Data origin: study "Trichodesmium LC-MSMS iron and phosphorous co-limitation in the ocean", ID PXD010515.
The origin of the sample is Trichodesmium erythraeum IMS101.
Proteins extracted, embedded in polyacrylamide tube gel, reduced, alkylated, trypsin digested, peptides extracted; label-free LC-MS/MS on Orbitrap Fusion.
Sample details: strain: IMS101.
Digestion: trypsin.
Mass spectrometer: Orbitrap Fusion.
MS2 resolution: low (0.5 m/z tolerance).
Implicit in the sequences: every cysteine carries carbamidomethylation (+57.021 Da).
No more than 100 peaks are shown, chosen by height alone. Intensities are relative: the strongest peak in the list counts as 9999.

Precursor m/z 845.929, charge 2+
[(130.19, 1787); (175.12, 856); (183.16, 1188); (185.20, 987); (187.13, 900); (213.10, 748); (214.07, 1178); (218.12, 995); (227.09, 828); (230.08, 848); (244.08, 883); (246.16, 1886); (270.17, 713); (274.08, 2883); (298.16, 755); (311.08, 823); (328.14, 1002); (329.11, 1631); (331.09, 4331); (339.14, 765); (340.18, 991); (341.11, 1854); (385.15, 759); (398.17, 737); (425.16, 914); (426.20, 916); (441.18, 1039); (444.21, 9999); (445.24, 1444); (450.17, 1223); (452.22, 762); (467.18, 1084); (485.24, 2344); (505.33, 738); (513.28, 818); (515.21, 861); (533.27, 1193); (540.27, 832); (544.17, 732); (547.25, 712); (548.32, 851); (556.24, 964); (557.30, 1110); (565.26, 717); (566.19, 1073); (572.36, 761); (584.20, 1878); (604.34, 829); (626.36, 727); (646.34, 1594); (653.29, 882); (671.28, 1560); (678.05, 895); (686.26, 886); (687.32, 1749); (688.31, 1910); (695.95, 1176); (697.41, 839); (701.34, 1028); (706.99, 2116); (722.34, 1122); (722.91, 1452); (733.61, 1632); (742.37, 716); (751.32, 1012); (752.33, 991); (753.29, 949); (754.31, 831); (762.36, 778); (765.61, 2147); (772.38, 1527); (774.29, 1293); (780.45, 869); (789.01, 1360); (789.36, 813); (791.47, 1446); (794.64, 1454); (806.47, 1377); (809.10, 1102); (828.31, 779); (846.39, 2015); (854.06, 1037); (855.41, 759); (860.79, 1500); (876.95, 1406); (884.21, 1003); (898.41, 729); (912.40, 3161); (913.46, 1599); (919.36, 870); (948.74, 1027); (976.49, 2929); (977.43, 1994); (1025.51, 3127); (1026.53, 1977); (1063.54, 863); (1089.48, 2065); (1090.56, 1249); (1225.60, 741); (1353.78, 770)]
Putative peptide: SWGATVIGM(+15.99)TNLPEAK, 0.99
PTMs: oxidation on M9 | Chemical formula: C74H119N19O24S | Calculated monoisotopic mass: 1689.8396 Da | Cleavages seen: 8 of 15 | From protein: S-methyl-5'-thioadenosine phosphorylase (mtnP, Q10YC7) | Taxon: Trichodesmium erythraeum
Identified fragments:
* 444.21 = y4
* 331.09 = b3
* 976.49 = y9
* 274.08 = b2
* 485.24 = b5-H2O
* 1089.48 = y10
* 977.43 = y9 iso1
* 246.16 = a2
* 584.20 = b6-H2O
* 687.32 = a7
* 329.11 = y3-H2O
* 671.28 = y6
* 772.38 = y7 or b8
* 445.24 = y4 iso1
* 1090.56 = y10 iso1
* 557.30 = y5
* 218.12 = y2
* 426.20 = y4-H2O
* 653.29 = y6-H2O
* 919.36 = b9 or y8
* 697.41 = b7-H2O
* 540.27 = y5-NH3
* 385.15 = b4-NH3